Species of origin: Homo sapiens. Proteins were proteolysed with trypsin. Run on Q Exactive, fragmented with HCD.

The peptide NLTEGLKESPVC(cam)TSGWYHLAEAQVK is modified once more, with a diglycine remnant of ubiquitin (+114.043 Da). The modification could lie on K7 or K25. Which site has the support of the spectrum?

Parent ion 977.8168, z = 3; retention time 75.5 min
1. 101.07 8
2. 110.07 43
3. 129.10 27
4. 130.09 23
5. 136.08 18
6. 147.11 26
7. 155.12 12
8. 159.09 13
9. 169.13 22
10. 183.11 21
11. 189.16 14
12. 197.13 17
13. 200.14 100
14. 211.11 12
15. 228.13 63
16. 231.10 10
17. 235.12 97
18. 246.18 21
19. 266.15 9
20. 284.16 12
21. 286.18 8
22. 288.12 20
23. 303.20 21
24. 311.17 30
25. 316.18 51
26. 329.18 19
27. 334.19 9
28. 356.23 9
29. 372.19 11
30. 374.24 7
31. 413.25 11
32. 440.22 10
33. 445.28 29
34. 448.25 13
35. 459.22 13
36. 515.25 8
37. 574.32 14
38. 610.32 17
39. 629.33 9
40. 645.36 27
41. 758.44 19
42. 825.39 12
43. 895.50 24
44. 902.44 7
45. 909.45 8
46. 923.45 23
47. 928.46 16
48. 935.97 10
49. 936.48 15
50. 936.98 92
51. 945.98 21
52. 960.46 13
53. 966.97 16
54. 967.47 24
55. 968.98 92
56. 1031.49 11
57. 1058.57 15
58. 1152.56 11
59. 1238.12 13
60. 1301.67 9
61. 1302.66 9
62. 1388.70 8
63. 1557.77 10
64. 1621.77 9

The answer is K7, corresponding to NLTEGLK(gg)ESPVC(cam)TSGWYHLAEAQVK. Ion evidence (y1 at 147.11, y4 at 445.28 and y6 at 645.36) fits K7, not K25.

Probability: 99%
Interpreted peaks: a2 = 200.14, b2 = 228.13, imm. H = 110.07, b3-H2O = 311.17, y4 = 445.28, y1-H2O = 129.10, y6 = 645.36, y1 = 147.11, y8 = 895.50, y17++ isotope = 967.47, y16++ = 923.45, y1-NH3 = 130.09, int. PV-CO = 169.13, y2 = 246.18, int. TEG = 288.12, b3 = 329.18, y7 = 758.44, imm. Y = 136.08, b6-H2O = 610.32, int. PV = 197.13, y17++ = 966.97, y9 = 1058.57, y5 = 574.32, imm. W = 159.09, y8++ = 448.25, int. K(gg)ES = 459.22, y14++ = 825.39, b2-NH3 = 211.11, int. SPV = 284.16, int. K(gg)E = 372.19, y19++ = 1152.56, int. GLK(gg) = 413.25, y18++ = 1031.49, b4-H2O = 440.22, int. TE = 231.10, int. SPV-H2O = 266.15, y3-H2O = 356.23, y11 = 1301.67, b5 = 515.25, y12 = 1388.70, imm. Q = 101.07, y3 = 374.24